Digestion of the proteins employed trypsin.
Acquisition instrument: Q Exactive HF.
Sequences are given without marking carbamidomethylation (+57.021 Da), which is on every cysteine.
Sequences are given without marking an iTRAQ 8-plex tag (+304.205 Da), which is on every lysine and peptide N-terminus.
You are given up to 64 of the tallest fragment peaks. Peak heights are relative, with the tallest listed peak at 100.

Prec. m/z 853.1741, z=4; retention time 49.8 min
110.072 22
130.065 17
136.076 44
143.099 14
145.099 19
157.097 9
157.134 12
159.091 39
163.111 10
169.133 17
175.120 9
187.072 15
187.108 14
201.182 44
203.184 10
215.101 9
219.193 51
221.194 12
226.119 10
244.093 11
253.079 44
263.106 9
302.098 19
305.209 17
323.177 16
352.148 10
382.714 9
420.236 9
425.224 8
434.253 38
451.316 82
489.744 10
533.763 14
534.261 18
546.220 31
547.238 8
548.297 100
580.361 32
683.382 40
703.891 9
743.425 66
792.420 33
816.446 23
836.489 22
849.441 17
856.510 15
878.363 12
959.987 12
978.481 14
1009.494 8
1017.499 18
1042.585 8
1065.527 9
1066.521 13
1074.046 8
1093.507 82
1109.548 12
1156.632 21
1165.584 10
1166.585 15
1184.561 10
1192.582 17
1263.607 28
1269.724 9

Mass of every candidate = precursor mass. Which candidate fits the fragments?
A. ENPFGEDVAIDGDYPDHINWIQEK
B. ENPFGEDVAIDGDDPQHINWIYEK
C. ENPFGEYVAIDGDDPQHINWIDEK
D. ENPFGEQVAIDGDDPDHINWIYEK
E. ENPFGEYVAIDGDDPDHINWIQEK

B, which is ENPFGEDVAIDGDDPQHINWIYEK. Matched ions (b and y): 14 for A, 22 for B, 7 for C, 14 for D and 7 for E.

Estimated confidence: 0.99
Fragment annotation: 548.297 (b2), 451.316 (y1), 1093.507 (b7), 743.425 (y3), 136.076 (immonium Y), 159.091 (immonium W), 434.253 (b1), 792.420 (b4), 580.361 (y2), 546.220 (PFGED internal), 1263.607 (b9), 816.446 (y10++), 110.072 (immonium H), 1156.632 (y6), 302.098 (GED internal), 1017.499 (y14++), 1192.582 (b8), 849.441 (b5), 856.510 (y4), 187.072 (GE internal), 187.108 (DV-CO internal), 978.481 (b6), 1109.548 (y16++), 959.987 (y13++), 226.119 (PQ internal), 1184.561 (b19++), 215.101 (DV internal), 1065.527 (y15-NH3++), 1269.724 (y7), 703.891 (y8++), 1042.585 (y5), 1074.046 (y15++)